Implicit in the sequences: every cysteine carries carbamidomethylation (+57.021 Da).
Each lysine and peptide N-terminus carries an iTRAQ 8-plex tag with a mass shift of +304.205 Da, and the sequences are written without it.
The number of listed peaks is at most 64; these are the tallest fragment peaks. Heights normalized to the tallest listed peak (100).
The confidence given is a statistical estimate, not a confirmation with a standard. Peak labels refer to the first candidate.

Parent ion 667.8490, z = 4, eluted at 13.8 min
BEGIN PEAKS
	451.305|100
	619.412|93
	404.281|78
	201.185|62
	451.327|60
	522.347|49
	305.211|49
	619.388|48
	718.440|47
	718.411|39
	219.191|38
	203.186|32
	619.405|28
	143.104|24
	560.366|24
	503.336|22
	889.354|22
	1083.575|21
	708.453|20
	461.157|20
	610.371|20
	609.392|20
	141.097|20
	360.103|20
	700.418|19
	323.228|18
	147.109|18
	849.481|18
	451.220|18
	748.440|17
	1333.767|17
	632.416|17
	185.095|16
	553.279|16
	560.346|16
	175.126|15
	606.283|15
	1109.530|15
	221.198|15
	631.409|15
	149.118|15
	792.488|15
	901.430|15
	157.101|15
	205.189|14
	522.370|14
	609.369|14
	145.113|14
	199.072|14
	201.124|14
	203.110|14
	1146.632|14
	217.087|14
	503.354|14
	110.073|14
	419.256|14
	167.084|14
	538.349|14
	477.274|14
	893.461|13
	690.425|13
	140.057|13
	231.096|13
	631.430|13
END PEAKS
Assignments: y1 at 451.327, y2 at 522.347, y3 at 619.405, y4 at 748.440, b1 at 404.281, b2 at 503.354, b3 at 560.366, b4 at 631.409, b5 at 718.440, b9 at 1146.632, b5-H2O at 700.418, cleaved tag at 305.211
Ranking: {"VVGASPTTETNEDITTEPAK": 0.99}
Modifications: only the fixed ones
Chemical formula: C100[13C]14H190N28[15N]2O42
Calculated mass: 2667.4064 Da
Mass error: -14.8 ppm
Explained intensity: 27%
Bond coverage: 10 of 19
Order taken from the database: P6-E9, T10-T16

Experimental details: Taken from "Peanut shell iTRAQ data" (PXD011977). Species of origin: Arachis hypogaea. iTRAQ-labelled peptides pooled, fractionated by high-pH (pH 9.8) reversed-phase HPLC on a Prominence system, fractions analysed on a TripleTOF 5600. Recorded for this sample: run type: fraction series; material: shell; extract: high-pH reversed-phase peptide fraction; itraq channels: mixed treatment conditions. The sample was digested using trypsin. Instrument of acquisition: TripleTOF 5600.